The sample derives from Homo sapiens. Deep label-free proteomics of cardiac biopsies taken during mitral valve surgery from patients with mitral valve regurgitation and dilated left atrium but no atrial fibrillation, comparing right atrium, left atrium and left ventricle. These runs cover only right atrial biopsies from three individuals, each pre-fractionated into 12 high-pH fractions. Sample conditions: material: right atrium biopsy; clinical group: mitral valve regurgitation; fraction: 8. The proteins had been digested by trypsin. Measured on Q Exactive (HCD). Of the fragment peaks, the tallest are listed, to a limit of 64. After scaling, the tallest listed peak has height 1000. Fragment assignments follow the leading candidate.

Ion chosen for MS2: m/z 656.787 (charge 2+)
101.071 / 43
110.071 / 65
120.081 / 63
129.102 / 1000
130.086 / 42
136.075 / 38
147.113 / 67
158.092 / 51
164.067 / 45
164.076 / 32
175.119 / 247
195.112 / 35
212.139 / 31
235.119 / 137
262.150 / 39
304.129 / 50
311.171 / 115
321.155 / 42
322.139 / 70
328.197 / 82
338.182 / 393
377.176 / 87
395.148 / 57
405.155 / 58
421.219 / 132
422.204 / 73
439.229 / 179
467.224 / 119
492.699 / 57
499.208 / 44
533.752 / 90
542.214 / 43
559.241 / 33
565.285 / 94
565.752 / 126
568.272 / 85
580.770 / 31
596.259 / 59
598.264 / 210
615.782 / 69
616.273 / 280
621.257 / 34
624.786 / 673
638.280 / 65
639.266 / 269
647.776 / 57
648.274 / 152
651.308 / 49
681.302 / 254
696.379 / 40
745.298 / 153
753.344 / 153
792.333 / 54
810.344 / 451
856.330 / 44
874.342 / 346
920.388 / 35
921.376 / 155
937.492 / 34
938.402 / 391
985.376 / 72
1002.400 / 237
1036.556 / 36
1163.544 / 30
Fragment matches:
* 101.07 = imm Q
* 136.08 = imm Y
* 158.09 = y1-NH3
* 175.12 = y1
* 311.17 = b3
* 321.16 = y2-NH3
* 328.20 = int. AKQ
* 338.18 = y2
* 421.22 = b4-H2O
* 422.20 = b4-NH3
* 439.23 = b4
* 467.22 = y3
* 492.70 = y7-H2O^2+
* 533.75 = y8-CH4SO^2+
* 565.75 = y8^2+
* 568.27 = b5
* 598.26 = y4
* 624.79 = p-CH4SO^2+
* 647.78 = p-H2O^2+
* 648.27 = p-NH3^2+
* 651.31 = b6-CH4SO
* 681.30 = y5-CH4SO
* 745.30 = y5
* 810.34 = y6-CH4SO
* 856.33 = y6-H2O
* 874.34 = y6
* 938.40 = y7-CH4SO
* 985.38 = y7-NH3
* 1002.40 = y7
Shortlist:
- [-17.0265]-QAKQEM[+15.9949]MEYR | 0.80
- [-17.0265]-QAKQEMM[+15.9949]EYR | 0.15
These differ only in where the modification sits.
From protein: Desmin (DES, P17661)
Location: 316-325
Protein's organism: Homo sapiens